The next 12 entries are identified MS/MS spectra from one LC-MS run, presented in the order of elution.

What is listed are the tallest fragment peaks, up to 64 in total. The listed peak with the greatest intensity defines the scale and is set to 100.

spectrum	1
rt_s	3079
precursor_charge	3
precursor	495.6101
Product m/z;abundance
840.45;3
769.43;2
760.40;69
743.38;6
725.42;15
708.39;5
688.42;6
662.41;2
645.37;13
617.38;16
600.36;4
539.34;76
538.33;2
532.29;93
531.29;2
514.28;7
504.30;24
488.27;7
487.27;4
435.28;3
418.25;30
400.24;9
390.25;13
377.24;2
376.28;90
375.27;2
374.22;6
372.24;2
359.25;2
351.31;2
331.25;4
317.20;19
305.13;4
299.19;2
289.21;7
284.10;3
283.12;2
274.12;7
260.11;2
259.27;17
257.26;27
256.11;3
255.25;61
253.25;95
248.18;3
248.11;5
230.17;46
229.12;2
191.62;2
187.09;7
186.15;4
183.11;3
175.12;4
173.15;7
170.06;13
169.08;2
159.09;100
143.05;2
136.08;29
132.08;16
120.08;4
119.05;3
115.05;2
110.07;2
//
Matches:
1. (tmt)-STNLDWYK(tmt), 99%
Mass error: +0.5 ppm
Backbone bonds with an ion: 7 of 7
Annotated peaks: {"Imm-Y": 136.08, "Imm-W": 159.09, "int(LD)": 229.12, "cleaved tag": 230.17, "a1": 289.21, "b1": 317.20, "y1-17": 359.25, "y1": 376.28, "a2": 390.25, "b2-18": 400.24, "b2": 418.25, "a3": 504.30, "b3-18": 514.28, "b3": 532.29, "y2": 539.34, "a4": 617.38, "b4": 645.37, "y3-17": 708.39, "y3": 725.42, "b5-17": 743.38, "b5": 760.40, "y4": 840.45}

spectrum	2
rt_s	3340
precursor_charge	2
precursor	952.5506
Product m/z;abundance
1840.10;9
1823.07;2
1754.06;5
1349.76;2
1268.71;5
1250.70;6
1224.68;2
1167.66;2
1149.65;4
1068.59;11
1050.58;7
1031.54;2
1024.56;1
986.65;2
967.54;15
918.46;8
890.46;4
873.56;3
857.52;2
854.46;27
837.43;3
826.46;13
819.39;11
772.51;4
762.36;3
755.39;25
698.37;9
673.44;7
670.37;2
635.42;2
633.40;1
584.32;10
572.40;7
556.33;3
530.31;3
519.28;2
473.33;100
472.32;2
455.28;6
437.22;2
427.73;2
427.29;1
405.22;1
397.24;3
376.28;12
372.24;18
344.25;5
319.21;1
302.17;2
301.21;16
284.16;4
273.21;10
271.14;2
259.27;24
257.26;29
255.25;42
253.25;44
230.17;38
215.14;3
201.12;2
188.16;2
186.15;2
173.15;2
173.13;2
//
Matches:
1. (tmt)-AAM(ox)ENGVLTVTVPK(tmt), 98%
Mass error: +0.6 ppm
Backbone bonds with an ion: 12 of 13
Annotated peaks: {"cleaved tag": 230.17, "int(NGV)": 271.14, "a1": 273.21, "int(TVT-18)": 284.16, "b1": 301.21, "int(TVT)": 302.17, "a2": 344.25, "b2": 372.24, "y1": 376.28, "int(VTVP)": 397.24, "b3-64": 455.28, "y2": 473.33, "b3": 519.28, "y3": 572.40, "b4-64": 584.32, "y4": 673.44, "b5-64": 698.37, "b6-64": 755.39, "b5": 762.36, "y5": 772.51, "b6": 819.39, "b7-64": 854.46, "y6": 873.56, "a7": 890.46, "b7": 918.46, "b8-64": 967.54, "y7": 986.65, "b8": 1031.54, "b9-64": 1068.59, "b10-64": 1167.66, "b11-64": 1268.71}

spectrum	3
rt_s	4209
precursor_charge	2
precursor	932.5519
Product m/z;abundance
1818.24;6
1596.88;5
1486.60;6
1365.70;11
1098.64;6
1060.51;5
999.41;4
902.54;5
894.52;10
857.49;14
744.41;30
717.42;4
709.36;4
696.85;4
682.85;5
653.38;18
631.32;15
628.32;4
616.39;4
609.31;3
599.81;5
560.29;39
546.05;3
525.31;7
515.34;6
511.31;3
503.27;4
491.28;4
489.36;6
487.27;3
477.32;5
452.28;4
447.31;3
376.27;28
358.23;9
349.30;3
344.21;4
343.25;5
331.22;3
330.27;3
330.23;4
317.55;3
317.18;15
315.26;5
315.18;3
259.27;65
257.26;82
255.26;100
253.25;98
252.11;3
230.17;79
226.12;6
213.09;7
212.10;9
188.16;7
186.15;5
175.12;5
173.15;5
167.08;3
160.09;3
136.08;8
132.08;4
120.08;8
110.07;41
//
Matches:
1. (tmt)-QSDAILLGAIGGYK(tmt), 99%
Mass error: +1.1 ppm
Backbone bonds with an ion: 9 of 13
Annotated peaks: {"Imm-Y": 136.08, "cleaved tag": 230.17, "a1": 330.23, "b1": 358.23, "y1": 376.27, "b3": 560.29, "b4": 631.32, "y4": 653.38, "b5": 744.41, "b6": 857.49, "y7": 894.52, "b9": 1098.64}

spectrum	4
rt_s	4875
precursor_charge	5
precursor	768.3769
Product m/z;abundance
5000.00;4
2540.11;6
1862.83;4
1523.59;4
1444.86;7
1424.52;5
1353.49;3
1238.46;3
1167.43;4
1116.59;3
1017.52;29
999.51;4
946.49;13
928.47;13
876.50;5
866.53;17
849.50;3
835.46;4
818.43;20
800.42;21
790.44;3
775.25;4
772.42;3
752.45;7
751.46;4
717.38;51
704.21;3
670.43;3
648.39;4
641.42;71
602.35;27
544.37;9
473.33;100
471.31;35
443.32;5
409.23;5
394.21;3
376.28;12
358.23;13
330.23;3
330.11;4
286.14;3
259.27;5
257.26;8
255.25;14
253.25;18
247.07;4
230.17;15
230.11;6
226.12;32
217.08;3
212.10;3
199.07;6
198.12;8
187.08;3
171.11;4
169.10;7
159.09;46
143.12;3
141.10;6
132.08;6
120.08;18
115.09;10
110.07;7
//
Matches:
1. [+229.1629]-GAIMDTQAVADAC[+45.9877]SSGHIGGYSGDVWFPQPAPK[+229.1629], 90%
Annotated peaks: {"Imm-H": 110.07, "Imm-F": 120.08, "int(PA-28)": 141.10, "int(AV-28)": 143.12, "Imm-W": 159.09, "int(PA)": 169.10, "int(AV)": 171.11, "int(PQ-28)": 198.12, "int(DT-18)": 199.07, "int(TQ-18)": 212.10, "int(DT)": 217.08, "int(PQ)": 226.12, "int(TQ)": 230.11, "cleaved tag": 230.17, "int(MD)": 247.07, "int(VAD)": 286.14, "a2": 330.23, "b2": 358.23, "y1": 376.28, "int(PQPA)": 394.21, "a3": 443.32, "b3": 471.31, "y2": 473.33, "y3": 544.37, "b4": 602.35, "y4": 641.42, "b5": 717.38, "y5-17": 752.45, "a6": 790.44, "b6-18": 800.42, "b6": 818.43, "y6-17": 849.50, "y6": 866.53, "b7-18": 928.47, "b7": 946.49, "b8-18": 999.51, "b8": 1017.52, "b9": 1116.59, "b24": 2540.11}

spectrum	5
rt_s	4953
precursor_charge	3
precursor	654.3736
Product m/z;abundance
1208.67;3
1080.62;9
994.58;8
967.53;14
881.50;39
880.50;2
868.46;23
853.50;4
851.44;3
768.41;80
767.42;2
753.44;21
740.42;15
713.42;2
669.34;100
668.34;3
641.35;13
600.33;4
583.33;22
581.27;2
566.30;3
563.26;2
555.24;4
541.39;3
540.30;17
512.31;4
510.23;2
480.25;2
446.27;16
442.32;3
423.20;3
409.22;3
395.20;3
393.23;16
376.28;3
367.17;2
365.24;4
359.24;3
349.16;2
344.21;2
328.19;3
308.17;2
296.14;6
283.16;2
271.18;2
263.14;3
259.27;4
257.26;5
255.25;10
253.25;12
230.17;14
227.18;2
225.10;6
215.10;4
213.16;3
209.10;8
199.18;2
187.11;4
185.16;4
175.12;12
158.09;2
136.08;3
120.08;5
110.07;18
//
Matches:
1. (tmt)-YFEVILVDVAHSAIR, 99%
Mass error: +0.2 ppm
Backbone bonds with an ion: 12 of 14
Annotated peaks: {"Imm-H": 110.07, "Imm-F": 120.08, "Imm-Y": 136.08, "y1-17": 158.09, "y1": 175.12, "int(VI-28)": 185.16, "int(VD-28)": 187.11, "int(IL-28)": 199.18, "int(AH)": 209.10, "int(VI)": 213.16, "int(VD)": 215.10, "int(HS)": 225.10, "int(IL)": 227.18, "cleaved tag": 230.17, "y2-17": 271.18, "y5-18(2+)": 283.16, "int(AHS)": 296.14, "int(VAH)": 308.17, "int(LVD)": 328.19, "y3": 359.24, "a1": 365.24, "int(AHSA)": 367.17, "b1": 393.23, "int(VAHS)": 395.20, "int(HSAI)": 409.22, "int(DVAH)": 423.20, "y4": 446.27, "a2": 512.31, "b2": 540.30, "y5-17": 566.30, "y5": 583.33, "a3": 641.35, "b3": 669.34, "a4": 740.42, "y7": 753.44, "b4": 768.41, "y8-17": 851.44, "a5": 853.50, "y8": 868.46, "b5": 881.50, "y9": 967.53, "b6": 994.58, "y10": 1080.62, "b8": 1208.67}

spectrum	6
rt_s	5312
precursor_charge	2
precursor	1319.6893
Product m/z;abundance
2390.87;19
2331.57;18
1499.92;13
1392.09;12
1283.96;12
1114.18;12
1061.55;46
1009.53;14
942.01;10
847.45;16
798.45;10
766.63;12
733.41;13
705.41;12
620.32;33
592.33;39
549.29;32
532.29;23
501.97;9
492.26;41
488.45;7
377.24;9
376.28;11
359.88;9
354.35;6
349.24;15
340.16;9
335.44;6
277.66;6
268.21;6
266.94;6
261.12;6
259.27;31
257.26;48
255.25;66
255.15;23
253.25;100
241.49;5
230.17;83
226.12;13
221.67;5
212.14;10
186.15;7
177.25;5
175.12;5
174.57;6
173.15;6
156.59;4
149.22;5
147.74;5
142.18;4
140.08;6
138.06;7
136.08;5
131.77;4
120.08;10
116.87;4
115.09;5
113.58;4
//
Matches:
1. (tmt)-FDGAINVDITEFQTNLVPYPR, 90%
Mass error: -0.0 ppm
Backbone bonds with an ion: 9 of 20
Annotated peaks: {"Imm-F": 120.08, "Imm-Y": 136.08, "y1": 175.12, "cleaved tag": 230.17, "y2-17": 255.15, "a1": 349.24, "b1": 377.24, "b2": 492.26, "y4": 532.29, "b3": 549.29, "a4": 592.33, "b4": 620.32, "a5": 705.41, "b5": 733.41, "b6": 847.45, "b8": 1061.55}

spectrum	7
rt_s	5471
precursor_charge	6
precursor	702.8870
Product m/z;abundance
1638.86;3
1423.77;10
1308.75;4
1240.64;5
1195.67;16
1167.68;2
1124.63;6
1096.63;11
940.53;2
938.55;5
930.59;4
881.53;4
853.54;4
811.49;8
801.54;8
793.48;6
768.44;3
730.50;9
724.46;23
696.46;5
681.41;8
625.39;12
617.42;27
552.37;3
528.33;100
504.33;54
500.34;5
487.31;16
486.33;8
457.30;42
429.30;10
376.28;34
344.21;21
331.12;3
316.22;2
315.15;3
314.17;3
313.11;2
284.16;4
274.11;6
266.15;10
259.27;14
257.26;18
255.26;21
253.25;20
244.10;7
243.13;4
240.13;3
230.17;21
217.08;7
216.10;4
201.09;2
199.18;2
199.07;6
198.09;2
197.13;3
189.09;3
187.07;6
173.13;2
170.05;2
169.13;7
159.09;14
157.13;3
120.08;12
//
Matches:
1. (tmt)-NLAPVSEGGGEPPK(tmt)ESLGWAIDTNFGSLEALIQK(tmt), 90%
Mass error: +1.4 ppm
Backbone bonds with an ion: 14 of 33
Annotated peaks: {"Imm-F": 120.08, "Imm-W": 159.09, "int(PV-28)": 169.13, "int(EG)": 187.07, "int(SE-28)": 189.09, "int(PV)": 197.13, "int(SE-18)": 199.07, "int(EA)": 201.09, "int(SE)": 217.08, "cleaved tag": 230.17, "int(LE)": 243.13, "int(PVS-18)": 266.15, "int(PVS)": 284.16, "int(DTN-18)": 313.11, "int(LEA)": 314.17, "int(GWA)": 315.15, "a1": 316.22, "int(DTN)": 331.12, "b1": 344.21, "y1": 376.28, "a2": 429.30, "b2": 457.30, "y2-18": 486.33, "y2-17": 487.31, "a3": 500.34, "y2": 504.33, "b3": 528.33, "int(PPK(tmt))": 552.37, "y3": 617.42, "b4": 625.39, "int(EPPK(tmt))": 681.41, "a5": 696.46, "b5": 724.46, "y4": 730.50, "int(PPK(tmt)ES)": 768.44, "b6-18": 793.48, "y5": 801.54, "b6": 811.49, "int(PPK(tmt)ESL)": 881.53, "y6": 930.59, "b7": 940.53, "b11": 1240.64}

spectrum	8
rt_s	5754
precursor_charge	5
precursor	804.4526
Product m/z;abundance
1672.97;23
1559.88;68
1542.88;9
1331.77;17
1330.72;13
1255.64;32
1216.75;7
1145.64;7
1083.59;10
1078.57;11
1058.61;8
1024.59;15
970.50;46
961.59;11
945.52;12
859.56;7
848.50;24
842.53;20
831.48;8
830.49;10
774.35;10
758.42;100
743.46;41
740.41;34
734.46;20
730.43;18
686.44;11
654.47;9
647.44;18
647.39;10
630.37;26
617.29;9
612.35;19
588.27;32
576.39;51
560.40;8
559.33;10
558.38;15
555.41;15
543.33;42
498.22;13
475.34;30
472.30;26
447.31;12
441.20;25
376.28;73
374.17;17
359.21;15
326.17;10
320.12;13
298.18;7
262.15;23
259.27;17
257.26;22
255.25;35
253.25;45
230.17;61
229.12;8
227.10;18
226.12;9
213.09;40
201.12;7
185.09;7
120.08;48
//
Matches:
1. (tmt)-ELASQPDIDGFLVGGASLK(tmt)PEFVDIINSATVK(tmt), 99%
Mass error: -0.4 ppm
Backbone bonds with an ion: 14 of 31
Annotated peaks: {"Imm-F": 120.08, "int(PD-28)": 185.09, "int(SL)": 201.12, "int(PD)": 213.09, "int(QP)": 226.12, "int(PE)": 227.10, "int(DI)": 229.12, "cleaved tag": 230.17, "int(DGF)": 320.12, "int(PDI)": 326.17, "b1": 359.21, "int(PEF)": 374.17, "y1": 376.28, "int(PDID)": 441.20, "b2": 472.30, "y2": 475.34, "int(PDIDG)": 498.22, "b3": 543.33, "y3-18": 558.38, "y3": 576.39, "int(PEFVD)": 588.27, "b4-18": 612.35, "b4": 630.37, "a5": 730.43, "y5": 734.46, "b5-18": 740.41, "b5": 758.42, "y6-18": 830.49, "y6": 848.50, "y7": 961.59, "b7": 970.50, "b8": 1083.59, "b10": 1255.64}

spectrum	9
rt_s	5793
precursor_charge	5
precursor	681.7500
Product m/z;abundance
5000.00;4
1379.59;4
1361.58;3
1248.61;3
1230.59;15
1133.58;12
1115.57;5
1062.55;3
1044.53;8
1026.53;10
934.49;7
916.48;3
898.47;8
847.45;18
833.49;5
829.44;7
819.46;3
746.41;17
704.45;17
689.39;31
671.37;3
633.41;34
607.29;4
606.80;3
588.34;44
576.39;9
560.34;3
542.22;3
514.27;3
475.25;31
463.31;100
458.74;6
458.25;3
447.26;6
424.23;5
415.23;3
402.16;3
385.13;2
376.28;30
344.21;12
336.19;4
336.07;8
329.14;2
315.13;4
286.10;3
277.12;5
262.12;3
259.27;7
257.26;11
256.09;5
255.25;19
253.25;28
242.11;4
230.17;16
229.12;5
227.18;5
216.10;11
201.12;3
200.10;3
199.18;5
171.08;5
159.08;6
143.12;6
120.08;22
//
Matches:
1. [+229.1629]-NMITGTSQADC[+45.9877]AVLIIDSTTGGFEAGISK[+229.1629], 90%
Annotated peaks: {"Imm-F": 120.08, "int(TG)": 159.08, "int(LI-28)": 199.18, "int(QA)": 200.10, "int(IS)": 201.12, "int(SQ)": 216.10, "int(LI)": 227.18, "int(ID)": 229.12, "cleaved tag": 230.17, "int(GGF)": 262.12, "int(FE)": 277.12, "int(QAD)": 315.13, "int(ADC[+45.9877])": 336.07, "b1": 344.21, "y1": 376.28, "int(SQAD)": 402.16, "a2": 447.26, "y2": 463.31, "b2": 475.25, "a3": 560.34, "y3": 576.39, "b3": 588.34, "y4": 633.41, "b4-18": 671.37, "b4": 689.39, "y5": 704.45, "b5": 746.41, "a6": 819.46, "b6-18": 829.44, "y6": 833.49, "b6": 847.45, "b7-18": 916.48, "b7": 934.49, "b8-18": 1044.53, "b8": 1062.55, "b9-18": 1115.57, "b9": 1133.58, "b10-18": 1230.59, "b10": 1248.61, "b11-18": 1379.59}

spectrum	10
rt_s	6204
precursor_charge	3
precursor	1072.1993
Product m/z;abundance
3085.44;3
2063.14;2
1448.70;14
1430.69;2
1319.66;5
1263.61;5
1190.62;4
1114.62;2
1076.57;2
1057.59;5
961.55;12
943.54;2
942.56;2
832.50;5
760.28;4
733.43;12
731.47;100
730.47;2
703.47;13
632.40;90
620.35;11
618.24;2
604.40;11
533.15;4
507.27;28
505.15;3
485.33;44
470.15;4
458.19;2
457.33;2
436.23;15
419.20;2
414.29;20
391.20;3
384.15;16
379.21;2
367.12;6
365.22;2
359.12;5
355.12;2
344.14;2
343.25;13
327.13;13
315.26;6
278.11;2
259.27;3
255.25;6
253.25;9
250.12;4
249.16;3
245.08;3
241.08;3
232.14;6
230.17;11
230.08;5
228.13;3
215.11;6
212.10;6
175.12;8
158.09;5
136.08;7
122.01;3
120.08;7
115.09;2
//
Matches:
1. [+229.1629]-IAAFVPNDGC[+45.9877]LNYIEENDEVLIAGFGR, 90%
Annotated peaks: {"Imm-F": 120.08, "Imm-Y": 136.08, "y1-17": 158.09, "y1": 175.12, "int(PN)": 212.10, "y2-17": 215.11, "int(LN)": 228.13, "int(ND)": 230.08, "cleaved tag": 230.17, "y2": 232.14, "int(DE)": 245.08, "int(NY-28)": 250.12, "int(NY)": 278.11, "a1": 315.26, "int(PND)": 327.13, "b1": 343.25, "int(DEV)": 344.14, "int(END)": 359.12, "y3": 379.21, "int(PNDG)": 384.15, "int(LNY)": 391.20, "b2": 414.29, "y4-17": 419.20, "y4": 436.23, "a3": 457.33, "int(NDEV)": 458.19, "b3": 485.33, "y5": 507.27, "int(PNDGC[+45.9877])": 533.15, "a4": 604.40, "y6": 620.35, "b4": 632.40, "a5": 703.47, "b5": 731.47, "y7": 733.43, "y8": 832.50, "b7": 942.56, "y9-18": 943.54, "y9": 961.55, "b8": 1057.59, "y10": 1076.57, "y11": 1190.62, "b10": 1263.61, "y12": 1319.66, "y13-18": 1430.69, "y13": 1448.70}

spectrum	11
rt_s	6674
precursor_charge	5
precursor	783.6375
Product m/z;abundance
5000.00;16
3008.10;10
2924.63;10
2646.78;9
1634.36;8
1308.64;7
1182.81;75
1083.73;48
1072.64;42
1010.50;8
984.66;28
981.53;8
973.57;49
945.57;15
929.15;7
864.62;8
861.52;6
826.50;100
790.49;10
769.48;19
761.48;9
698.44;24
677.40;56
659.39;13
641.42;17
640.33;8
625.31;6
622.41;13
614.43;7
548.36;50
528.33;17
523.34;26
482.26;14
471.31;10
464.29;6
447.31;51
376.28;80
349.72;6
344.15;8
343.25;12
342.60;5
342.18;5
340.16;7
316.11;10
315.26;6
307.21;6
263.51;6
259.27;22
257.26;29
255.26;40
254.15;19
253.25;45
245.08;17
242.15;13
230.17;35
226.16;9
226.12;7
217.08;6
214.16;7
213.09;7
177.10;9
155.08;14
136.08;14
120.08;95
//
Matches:
1. (tmt)-IQGIGAGFVPGVLDTGLIDEVIQISSDEAIETAK(tmt), 99%
Mass error: +4.3 ppm
Backbone bonds with an ion: 16 of 33
Annotated peaks: {"Imm-F": 120.08, "int(PG)": 155.08, "int(IQ-28)": 214.16, "int(DT)": 217.08, "cleaved tag": 230.17, "int(IQ)": 242.15, "int(DE)": 245.08, "int(VPG)": 254.15, "a1": 315.26, "int(DEA)": 316.11, "b1": 343.25, "int(DEV)": 344.15, "y1": 376.28, "y2": 447.31, "b2": 471.31, "int(PGVLD)": 482.26, "b3": 528.33, "y3": 548.36, "y10(2+)": 640.33, "b4": 641.42, "y4-18": 659.39, "y4": 677.40, "b5": 698.44, "b6": 769.48, "y5": 790.49, "b7": 826.50, "y6": 861.52, "a8": 945.57, "b8": 973.57, "b9": 1072.64}

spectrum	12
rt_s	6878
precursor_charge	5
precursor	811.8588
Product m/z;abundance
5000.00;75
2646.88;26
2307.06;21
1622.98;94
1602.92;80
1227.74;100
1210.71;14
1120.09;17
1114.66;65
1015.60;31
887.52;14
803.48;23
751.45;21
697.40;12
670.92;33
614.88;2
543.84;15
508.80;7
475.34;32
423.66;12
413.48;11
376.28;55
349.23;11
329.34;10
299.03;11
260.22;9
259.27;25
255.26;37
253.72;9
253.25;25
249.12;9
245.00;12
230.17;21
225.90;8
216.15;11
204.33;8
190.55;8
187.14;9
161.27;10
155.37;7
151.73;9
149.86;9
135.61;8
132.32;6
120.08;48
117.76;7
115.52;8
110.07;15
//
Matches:
1. (tmt)-K(tmt)GEQNVLIFDLGGGTFDVSLLTIEEGIFEVK(tmt), 90%
Mass error: +2.2 ppm
Backbone bonds with an ion: 9 of 30
Annotated peaks: {"Imm-F": 120.08, "cleaved tag": 230.17, "int(TF)": 249.12, "y1": 376.28, "y2": 475.34, "b8(2+)": 670.92, "y10(2+)": 697.40, "y4": 751.45, "b5": 1015.60, "b6": 1114.66, "b7-17": 1210.71, "b7": 1227.74, "b10": 1602.92}

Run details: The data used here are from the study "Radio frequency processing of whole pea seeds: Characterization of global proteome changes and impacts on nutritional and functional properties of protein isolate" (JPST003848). In terms of species, the sample is from Lathyrus oleraceus subsp. oleraceus. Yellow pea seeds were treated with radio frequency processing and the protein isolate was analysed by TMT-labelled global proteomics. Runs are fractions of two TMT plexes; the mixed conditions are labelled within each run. The sample: material: seed protein isolate. Digestion enzyme: trypsin. What were the spectra measured on? Q Exactive.